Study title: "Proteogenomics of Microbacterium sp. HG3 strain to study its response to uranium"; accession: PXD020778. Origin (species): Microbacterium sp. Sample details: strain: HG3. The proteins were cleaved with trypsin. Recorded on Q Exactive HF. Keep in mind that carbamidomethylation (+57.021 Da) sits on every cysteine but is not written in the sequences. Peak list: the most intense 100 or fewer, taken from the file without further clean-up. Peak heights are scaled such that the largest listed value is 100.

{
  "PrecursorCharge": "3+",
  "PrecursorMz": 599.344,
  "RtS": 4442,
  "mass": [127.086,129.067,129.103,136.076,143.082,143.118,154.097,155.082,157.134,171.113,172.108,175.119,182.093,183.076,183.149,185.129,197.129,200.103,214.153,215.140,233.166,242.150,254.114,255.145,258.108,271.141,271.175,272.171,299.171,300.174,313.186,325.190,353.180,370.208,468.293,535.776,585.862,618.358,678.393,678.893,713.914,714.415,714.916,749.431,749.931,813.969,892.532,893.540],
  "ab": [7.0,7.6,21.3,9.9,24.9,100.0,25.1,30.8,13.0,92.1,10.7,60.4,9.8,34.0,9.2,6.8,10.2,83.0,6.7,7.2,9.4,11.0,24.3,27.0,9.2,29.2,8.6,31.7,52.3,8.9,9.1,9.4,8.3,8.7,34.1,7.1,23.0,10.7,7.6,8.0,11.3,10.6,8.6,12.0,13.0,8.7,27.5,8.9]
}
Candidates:
1. VAQAAADFLTALRPVPR (confidence 90%)
Matched intensity: 73%
Measured neutral mass: 1795.010 Da
Stretches of unproven order: V1-A2, A6-R13, P14-V15
Fragment annotation:
a2+: 143.12
b2+: 171.11
internal AQ: 200.10
y1+: 175.12
b3+: 299.17
y4+: 468.29
y2+: 272.17
internal AQA: 271.14
y8-NH3+: 892.53
y2-NH3+: 255.15
internal AA: 143.08
internal AL-CO: 157.13
y14++ isotope: 749.93
y14++: 749.43
y13++: 713.91
internal AQ-CO: 172.11
y13++ isotope: 714.42
internal PV: 197.13
internal AAD: 258.11
b3+ isotope: 300.17
y8-NH3+ isotope: 893.54
b4+: 370.21
a3+: 271.18
y13++ 2nd isotope: 714.92
b4-NH3+: 353.18
y12++ isotope: 678.89
y12++: 678.39
internal LT: 215.14
internal AL: 185.13